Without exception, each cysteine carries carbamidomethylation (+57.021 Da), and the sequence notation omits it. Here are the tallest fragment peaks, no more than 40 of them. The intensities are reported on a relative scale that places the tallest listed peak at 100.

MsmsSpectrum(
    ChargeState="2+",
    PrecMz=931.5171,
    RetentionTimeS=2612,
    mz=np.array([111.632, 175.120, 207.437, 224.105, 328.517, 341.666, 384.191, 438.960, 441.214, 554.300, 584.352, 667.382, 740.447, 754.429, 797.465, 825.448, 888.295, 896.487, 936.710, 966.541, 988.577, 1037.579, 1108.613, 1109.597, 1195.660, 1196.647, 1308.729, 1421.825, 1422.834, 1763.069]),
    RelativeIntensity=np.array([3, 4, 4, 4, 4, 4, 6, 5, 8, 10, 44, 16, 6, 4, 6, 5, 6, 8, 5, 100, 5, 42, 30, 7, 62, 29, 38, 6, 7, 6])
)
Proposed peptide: GPSAQLLSAAPEGVPLAQR (confident, 99%)
Elemental formula: C81H136N24O26 | Calculated monoisotopic mass: 1861.0058 Da | Error: +7.5 ppm | Bonds covered: 9 of 18 | Species: Homo sapiens | Residues the ladder does not order: G1-Q5, P11-E12, G13-V14, P15-Q18
Identified fragments: [(175.120, "y(1)+"), (224.105, "b(3)-H2O+"), (384.191, "int(PSAQ)"), (441.214, "b(5)+"), (554.300, "b(6)+"), (584.352, "y(5)+"), (667.382, "b(7)+"), (740.447, "y(7)+"), (825.448, "b(9)+"), (896.487, "b(10)+"), (966.541, "y(9)+"), (1037.579, "y(10)+"), (1108.613, "y(11)+"), (1195.660, "y(12)+"), (1308.729, "y(13)+"), (1421.825, "y(14)+"), (1422.834, "y(14)+ iso1")]

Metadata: Taxon: Homo sapiens. Fragmented by HCD.